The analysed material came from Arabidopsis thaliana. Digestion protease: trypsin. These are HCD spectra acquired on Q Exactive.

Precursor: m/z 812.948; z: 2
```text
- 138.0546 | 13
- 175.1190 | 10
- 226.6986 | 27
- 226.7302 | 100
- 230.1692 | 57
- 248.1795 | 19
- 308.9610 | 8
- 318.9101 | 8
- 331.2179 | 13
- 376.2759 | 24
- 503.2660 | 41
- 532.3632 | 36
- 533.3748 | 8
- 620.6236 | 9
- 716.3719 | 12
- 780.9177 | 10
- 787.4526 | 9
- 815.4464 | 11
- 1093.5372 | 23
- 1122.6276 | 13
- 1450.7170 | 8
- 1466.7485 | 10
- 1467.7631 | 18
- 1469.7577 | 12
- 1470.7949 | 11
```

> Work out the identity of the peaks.
376.2759: y1 | 532.3632: y3 | 1122.6276: y9 | 331.2179: b1 | 503.2660: b3 | 716.3719: b6 | 815.4464: b7 | 1093.5372: b9 | 787.4526: a7 | 230.1692: cleaved tag | 533.3748: y3 iso1

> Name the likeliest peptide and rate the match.
(+229.16)-TGDVGGVYDGVK(+229.16), high

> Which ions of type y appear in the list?
y1, y3 and y9.